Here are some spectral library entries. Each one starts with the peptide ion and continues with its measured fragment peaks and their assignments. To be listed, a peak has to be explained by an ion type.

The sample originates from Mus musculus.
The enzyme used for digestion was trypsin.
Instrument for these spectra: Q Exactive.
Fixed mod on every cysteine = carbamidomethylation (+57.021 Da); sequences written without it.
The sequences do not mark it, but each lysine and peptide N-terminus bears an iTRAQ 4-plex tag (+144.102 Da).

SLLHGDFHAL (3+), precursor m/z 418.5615
> m=767.417;h=119 <b6>
> m=595.372;h=27 <b4>
> m=458.309;h=222 <b3>
> m=457.747;h=31 <b7(2+)>
> m=457.183;h=76 <int HGDF>
> m=430.314;h=90 <a3>
> m=384.212;h=520 <b6(2+)>
> m=345.225;h=224 <b2>
> m=326.698;h=53 <b5(2+)>
> m=317.231;h=40 <a2>
> m=310.114;h=67 <int HGD>
> m=298.187;h=115 <b4(2+)>
> m=285.134;h=42 <int FH>
> m=257.140;h=70 <int FH-CO>
> m=232.141;h=152 <b1>
> m=209.104;h=31 <int HA>
> m=204.145;h=30 <a1>
> m=203.139;h=39 <y2>
> m=145.109;h=92 <cleaved tag>
> m=132.102;h=71 <y1>
> m=120.081;h=141 <imm. F>
> m=110.071;h=999 <imm. H>
Confidence: 99%